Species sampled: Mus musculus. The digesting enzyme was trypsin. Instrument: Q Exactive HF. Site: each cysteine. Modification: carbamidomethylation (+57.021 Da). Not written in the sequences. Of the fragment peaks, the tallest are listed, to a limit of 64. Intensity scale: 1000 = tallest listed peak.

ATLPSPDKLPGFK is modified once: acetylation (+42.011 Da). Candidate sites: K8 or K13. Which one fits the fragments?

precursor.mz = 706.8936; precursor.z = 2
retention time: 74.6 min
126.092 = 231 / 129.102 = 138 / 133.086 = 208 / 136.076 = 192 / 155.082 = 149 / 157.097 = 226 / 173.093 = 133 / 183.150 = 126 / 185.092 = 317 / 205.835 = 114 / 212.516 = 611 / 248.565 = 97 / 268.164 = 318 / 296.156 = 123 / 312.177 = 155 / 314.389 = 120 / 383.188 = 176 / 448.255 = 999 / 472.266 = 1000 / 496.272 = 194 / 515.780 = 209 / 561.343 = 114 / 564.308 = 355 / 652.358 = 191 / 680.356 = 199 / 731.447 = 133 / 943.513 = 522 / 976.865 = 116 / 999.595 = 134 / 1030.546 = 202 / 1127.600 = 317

K8, not K13, is consistent with y4 at 448.255 and y5 at 561.343. Localized to K8: ATLPSPDK(ac)LPGFK.

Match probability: 99%
Peak annotations: 448.255 [y4] | 561.343 [y5 +L] | 731.447 [y6 +K(ac)] | 943.513 [y8 +PD] | 472.266 [y8^2] | 1030.546 [y9 +S] | 515.780 [y9^2] | 1127.600 [y10 +P] | 564.308 [y10^2] | 173.093 [b2 +AT] | 129.102 [y1-H2O] | 155.082 [b2-H2O] | 268.164 [b3-H2O] | 157.097 [int. PS-CO] | 185.092 [int. PS] | 496.272 [int. PDK(ac)L] | 680.356 [int. PSPDK(ac)L] | 126.092 [imm(K(ac)-NH3)]